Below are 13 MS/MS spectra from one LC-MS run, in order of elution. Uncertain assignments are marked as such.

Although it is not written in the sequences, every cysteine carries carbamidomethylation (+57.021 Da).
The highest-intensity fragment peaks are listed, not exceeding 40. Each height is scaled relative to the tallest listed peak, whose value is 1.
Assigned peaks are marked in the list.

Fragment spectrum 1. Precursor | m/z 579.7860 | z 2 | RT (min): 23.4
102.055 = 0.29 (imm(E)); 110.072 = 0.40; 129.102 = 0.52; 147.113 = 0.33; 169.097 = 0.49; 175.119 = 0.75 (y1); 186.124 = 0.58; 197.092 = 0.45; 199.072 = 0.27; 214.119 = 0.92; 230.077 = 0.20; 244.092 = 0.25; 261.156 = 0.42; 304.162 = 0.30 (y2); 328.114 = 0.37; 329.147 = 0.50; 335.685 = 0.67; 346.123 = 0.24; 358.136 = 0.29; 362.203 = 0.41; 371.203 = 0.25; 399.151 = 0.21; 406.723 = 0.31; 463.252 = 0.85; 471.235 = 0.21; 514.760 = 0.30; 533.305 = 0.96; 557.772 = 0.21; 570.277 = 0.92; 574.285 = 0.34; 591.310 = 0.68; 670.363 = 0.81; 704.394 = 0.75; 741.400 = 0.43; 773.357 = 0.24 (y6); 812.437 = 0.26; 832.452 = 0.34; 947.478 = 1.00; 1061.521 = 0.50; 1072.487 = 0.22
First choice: TQRPGWEER
ID confidence: strong
Formula: C49H75N17O16
Calculated monoisotopic mass: 1157.5578 Da
Protein match: Uncharacterized protein (Esi_0006_0120, D8LQH9)
Order taken from the database: T1-R3, P4-E7

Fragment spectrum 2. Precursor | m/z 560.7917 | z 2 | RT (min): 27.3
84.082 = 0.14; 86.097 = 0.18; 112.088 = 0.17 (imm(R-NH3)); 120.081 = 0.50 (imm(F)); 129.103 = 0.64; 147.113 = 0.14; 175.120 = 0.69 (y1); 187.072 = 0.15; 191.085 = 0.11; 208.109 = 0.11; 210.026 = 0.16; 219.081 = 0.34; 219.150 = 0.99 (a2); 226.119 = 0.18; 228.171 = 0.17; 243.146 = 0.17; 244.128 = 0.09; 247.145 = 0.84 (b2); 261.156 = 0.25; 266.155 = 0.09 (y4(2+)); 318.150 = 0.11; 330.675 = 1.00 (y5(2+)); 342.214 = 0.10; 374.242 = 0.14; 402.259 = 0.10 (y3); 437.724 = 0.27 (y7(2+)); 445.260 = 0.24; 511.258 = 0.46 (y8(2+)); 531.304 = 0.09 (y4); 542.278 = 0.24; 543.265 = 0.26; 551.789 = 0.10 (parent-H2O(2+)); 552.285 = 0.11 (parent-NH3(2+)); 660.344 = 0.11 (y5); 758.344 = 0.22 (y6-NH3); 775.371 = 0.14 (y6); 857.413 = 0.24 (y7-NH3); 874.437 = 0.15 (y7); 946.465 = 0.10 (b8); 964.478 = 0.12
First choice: VFVDEEARR
ID confidence: very strong
Formula: C48H77N15O16
Calculated monoisotopic mass: 1119.5673 Da
Protein match: Uncharacterized protein (Esi_0139_0070, D7FK21)
Order taken from the database: A7-R8

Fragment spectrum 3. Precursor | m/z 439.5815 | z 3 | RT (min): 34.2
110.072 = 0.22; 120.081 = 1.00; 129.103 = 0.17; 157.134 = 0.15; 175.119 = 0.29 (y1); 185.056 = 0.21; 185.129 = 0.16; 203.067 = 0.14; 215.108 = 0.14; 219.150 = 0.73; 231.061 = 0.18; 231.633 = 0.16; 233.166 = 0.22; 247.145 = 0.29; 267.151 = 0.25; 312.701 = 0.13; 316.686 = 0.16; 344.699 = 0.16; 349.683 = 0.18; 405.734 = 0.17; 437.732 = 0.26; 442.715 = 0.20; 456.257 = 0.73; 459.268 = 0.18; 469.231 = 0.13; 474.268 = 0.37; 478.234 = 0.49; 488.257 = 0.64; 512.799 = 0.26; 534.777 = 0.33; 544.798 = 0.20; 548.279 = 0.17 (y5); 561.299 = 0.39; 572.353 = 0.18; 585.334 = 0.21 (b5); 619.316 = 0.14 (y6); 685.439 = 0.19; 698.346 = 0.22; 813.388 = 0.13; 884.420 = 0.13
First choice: REVLSIAATSNR
ID confidence: strong
Formula: C54H97N19O19
Calculated monoisotopic mass: 1315.7208 Da
Protein match: Plastid lipid-associated protein/fibrillin conserved domain-containing protein (Esi_0077_0002, D8LSU5)
Order taken from the database: R1-S5, A8-N11
Probable second peptide in the scan: VFLAADHSPTTR [z=3] - b2 247.15, y4 474.27, y5 561.30, y7 813.39, y8 884.42

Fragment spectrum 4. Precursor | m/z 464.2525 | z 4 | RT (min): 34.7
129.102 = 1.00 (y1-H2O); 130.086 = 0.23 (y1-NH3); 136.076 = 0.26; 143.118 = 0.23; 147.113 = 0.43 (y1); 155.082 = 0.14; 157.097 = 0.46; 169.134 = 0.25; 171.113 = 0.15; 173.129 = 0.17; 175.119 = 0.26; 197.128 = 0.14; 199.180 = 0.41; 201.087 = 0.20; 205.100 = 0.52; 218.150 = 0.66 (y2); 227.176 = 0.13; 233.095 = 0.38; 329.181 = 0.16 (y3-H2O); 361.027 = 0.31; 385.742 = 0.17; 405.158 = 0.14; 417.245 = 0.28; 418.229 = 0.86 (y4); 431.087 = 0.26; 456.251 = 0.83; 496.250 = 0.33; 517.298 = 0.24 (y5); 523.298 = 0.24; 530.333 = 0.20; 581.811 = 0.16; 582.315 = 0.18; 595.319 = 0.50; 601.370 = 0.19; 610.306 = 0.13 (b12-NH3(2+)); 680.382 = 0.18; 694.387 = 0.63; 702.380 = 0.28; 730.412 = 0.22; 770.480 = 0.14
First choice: GGQTHLGKPVFNTVAEAK
ID confidence: weak

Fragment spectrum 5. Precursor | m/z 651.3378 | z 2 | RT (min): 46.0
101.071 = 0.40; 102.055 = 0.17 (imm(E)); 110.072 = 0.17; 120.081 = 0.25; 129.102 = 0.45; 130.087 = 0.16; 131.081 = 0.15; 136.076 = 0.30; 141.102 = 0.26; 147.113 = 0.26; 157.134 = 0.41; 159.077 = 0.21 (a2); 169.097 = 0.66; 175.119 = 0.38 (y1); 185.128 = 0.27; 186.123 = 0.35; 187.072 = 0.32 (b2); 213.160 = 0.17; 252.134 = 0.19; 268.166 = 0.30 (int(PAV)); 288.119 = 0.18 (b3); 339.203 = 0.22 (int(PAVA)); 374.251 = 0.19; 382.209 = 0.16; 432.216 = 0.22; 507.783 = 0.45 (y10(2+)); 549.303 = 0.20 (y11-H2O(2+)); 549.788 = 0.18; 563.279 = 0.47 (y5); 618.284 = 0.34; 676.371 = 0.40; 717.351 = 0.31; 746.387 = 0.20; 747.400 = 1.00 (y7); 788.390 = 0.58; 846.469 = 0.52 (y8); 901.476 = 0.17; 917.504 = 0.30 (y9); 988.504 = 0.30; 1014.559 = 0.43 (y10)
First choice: ADTPAVAITEASR
ID confidence: very strong
Formula: C54H92N16O21
Calculated monoisotopic mass: 1300.6623 Da
Order taken from the database: A1-D2, A7-I8, T9-S12

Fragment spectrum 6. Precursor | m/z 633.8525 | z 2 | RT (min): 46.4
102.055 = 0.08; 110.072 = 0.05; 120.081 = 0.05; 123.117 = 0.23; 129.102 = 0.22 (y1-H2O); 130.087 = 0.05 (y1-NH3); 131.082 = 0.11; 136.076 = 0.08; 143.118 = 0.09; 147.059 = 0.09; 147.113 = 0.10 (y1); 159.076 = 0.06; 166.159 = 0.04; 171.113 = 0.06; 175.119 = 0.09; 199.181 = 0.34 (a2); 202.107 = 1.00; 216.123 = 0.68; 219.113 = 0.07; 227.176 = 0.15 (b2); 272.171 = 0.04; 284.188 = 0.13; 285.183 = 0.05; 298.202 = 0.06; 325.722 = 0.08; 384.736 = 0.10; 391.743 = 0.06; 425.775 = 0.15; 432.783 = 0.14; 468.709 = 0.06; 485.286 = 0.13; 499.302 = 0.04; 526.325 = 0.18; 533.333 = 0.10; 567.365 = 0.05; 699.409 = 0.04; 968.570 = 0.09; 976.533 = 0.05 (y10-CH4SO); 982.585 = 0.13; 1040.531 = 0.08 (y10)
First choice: ILGSSM(ox)TTLTVK
ID confidence: weak

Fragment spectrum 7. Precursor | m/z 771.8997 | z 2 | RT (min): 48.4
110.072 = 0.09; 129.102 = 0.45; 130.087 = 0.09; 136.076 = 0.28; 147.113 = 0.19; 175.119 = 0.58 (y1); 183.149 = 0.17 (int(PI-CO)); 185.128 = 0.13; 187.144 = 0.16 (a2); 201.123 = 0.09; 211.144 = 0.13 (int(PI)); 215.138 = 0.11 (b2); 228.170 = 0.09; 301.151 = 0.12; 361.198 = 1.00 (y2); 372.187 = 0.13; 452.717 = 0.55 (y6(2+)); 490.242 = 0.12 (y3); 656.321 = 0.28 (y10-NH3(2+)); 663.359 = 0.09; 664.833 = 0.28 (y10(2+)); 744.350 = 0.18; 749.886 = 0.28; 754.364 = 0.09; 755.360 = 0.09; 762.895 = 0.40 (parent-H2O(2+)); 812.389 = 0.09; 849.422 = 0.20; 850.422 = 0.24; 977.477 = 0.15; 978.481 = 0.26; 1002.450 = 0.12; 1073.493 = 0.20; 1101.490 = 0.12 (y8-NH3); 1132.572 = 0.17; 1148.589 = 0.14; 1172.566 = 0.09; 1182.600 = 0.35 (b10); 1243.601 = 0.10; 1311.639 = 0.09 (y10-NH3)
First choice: LTPIVDREEEWR
ID confidence: strong
Formula: C68H107N19O22
Calculated monoisotopic mass: 1541.7838 Da
Protein match: Uncharacterized protein (Esi_0000_0239, D8LB46)
Order taken from the database: L1-T2, P3-D6, R7-E9

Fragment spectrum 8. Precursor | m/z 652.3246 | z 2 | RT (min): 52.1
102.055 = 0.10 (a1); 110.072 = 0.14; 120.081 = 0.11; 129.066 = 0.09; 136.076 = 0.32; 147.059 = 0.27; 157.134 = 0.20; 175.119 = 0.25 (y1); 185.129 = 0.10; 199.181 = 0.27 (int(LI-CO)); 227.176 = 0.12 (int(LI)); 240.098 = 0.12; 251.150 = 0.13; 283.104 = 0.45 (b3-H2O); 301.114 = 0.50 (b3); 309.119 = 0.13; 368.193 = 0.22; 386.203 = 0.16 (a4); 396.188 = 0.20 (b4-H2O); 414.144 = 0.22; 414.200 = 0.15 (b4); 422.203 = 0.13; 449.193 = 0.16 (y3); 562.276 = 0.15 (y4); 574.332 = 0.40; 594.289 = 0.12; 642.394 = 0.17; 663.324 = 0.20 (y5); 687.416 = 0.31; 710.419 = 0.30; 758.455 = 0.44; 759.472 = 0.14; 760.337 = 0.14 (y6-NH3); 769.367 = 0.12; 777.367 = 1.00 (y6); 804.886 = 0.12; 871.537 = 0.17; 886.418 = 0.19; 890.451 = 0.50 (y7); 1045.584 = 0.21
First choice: EGNLINTLCNR
ID confidence: very strong
Formula: C52H90N18O19S
Calculated monoisotopic mass: 1302.6350 Da
Protein match: Annexin (Esi_0133_0048, D7FJE4)
Order taken from the database: E1-N3, C9-N10

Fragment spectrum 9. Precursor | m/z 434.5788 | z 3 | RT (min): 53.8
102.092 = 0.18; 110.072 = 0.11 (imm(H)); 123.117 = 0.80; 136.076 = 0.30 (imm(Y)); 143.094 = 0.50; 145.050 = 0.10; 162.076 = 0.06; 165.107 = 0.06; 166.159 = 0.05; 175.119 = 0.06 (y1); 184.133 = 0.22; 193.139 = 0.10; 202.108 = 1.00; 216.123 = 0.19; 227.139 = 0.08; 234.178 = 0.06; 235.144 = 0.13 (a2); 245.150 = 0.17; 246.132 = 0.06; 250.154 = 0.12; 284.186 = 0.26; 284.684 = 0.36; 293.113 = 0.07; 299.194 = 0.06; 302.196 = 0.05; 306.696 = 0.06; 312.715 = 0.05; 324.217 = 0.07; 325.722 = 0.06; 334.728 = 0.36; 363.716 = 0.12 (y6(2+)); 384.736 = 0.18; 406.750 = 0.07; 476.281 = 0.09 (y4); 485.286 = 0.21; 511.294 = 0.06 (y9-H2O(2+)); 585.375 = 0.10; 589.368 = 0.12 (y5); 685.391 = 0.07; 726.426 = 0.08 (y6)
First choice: VYEALHLITSR
ID confidence: strong
Formula: C59H96N16O17
Calculated monoisotopic mass: 1300.7139 Da
Protein match: PCI domain-containing protein (Esi_0007_0232, D8LRX3)
Order taken from the database: V1-L5, I8-S10

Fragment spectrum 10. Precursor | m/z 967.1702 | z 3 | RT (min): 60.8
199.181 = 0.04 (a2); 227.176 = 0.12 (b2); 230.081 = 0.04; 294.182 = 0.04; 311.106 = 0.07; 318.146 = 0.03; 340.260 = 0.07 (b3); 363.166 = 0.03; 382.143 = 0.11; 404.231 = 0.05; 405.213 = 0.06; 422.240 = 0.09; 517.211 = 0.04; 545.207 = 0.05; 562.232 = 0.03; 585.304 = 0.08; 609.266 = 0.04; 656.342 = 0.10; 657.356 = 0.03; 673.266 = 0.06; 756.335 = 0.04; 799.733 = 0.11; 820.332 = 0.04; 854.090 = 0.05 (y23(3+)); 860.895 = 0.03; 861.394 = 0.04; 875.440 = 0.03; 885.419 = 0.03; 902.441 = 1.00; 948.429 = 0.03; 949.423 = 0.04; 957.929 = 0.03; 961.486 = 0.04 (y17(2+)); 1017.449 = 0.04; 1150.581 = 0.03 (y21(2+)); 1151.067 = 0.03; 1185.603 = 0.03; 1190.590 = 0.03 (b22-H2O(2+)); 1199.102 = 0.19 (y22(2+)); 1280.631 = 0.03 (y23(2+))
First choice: LLIYPGPSHPHDDRLPTDSAQSLLEK
ID confidence: weak

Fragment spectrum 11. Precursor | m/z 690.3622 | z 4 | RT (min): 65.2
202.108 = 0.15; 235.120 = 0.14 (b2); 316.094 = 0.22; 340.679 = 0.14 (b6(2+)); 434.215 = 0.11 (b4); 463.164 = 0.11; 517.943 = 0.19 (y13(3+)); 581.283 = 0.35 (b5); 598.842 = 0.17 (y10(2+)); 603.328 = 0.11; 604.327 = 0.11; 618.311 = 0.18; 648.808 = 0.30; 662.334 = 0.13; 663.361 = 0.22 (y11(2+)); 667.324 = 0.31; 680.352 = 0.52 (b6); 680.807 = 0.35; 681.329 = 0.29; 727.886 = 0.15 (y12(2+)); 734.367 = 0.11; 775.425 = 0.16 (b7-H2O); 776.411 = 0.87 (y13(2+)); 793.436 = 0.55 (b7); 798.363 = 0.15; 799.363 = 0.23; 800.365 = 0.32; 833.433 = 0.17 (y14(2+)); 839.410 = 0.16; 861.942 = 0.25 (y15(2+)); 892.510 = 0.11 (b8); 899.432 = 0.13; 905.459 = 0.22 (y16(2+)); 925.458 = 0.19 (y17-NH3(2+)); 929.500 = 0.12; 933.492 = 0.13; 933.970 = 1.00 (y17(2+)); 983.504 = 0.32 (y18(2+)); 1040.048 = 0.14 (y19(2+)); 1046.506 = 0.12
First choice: HPAQFVLVGSGNPEEGELRPQLLDR
ID confidence: very strong
Formula: C121H192N36O38
Calculated monoisotopic mass: 2757.4198 Da
Protein match: Mg-protoporphyrin IX chelatase (chlI, D1J7A0)
Order taken from the database: H1-P2, A3-Q4, G16-R25

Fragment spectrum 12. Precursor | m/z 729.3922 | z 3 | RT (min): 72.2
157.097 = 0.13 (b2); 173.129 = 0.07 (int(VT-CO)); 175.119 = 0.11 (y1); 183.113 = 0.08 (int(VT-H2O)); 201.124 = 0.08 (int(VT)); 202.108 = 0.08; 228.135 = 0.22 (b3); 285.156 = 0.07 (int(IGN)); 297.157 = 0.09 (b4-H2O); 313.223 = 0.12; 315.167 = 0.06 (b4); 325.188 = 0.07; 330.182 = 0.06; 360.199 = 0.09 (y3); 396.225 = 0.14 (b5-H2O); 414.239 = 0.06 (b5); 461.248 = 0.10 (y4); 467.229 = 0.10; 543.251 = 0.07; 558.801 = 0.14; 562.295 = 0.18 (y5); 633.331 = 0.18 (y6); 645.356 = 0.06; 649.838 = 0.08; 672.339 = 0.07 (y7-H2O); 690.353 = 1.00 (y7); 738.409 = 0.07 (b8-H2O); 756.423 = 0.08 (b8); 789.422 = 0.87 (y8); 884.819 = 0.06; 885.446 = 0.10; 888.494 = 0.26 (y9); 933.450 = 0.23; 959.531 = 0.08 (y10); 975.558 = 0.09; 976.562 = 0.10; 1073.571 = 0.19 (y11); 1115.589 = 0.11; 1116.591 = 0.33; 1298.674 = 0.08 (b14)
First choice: GVASVTQIGNSVNAVVGATTANR
ID confidence: very strong
Formula: C90H156N30O33
Calculated monoisotopic mass: 2185.1451 Da
Protein match: PsbP C-terminal domain-containing protein (Esi_0368_0002, D8LLI1)
Order taken from the database: G1-V2, T6-I8, G9-V12, A21-N22

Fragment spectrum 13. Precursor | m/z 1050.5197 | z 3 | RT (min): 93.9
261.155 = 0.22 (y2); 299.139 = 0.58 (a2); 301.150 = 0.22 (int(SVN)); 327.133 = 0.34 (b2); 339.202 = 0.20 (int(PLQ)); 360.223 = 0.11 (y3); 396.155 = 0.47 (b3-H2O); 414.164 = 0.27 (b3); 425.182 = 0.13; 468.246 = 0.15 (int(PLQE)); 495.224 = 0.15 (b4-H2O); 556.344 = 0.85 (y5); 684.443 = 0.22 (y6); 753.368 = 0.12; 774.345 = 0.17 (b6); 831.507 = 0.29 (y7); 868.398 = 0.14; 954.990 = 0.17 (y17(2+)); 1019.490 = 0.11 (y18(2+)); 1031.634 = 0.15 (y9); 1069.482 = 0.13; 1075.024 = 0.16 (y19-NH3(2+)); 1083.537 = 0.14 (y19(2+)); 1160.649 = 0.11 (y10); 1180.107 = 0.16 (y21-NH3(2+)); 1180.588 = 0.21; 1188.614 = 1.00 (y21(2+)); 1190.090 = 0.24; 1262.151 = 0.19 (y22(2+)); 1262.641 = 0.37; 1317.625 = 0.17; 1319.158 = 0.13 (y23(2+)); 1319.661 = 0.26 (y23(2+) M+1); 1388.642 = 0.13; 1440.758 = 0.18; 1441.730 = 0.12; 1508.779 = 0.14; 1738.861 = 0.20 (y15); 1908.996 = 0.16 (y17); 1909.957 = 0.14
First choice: YYSVNFPLQEGIDDNSFESIFKPVVNK
ID confidence: very strong
Formula: C146H213N33O45
Calculated monoisotopic mass: 3148.5393 Da
Protein match: Histone deacetylase (Esi_0181_0051, D8LGV7)
Order taken from the database: P7-L8, G11-I12, D13-F17, S19-I20, P23-V24, N26-K27

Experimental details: The sample derives from Ectocarpus siliculosus. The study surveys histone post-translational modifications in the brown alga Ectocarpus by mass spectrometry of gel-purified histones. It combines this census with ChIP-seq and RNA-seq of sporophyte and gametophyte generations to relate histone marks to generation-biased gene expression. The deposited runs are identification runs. Peptides were generated by digestion with trypsin. The spectra come from Q Exactive HF-X, and fragmentation was by HCD.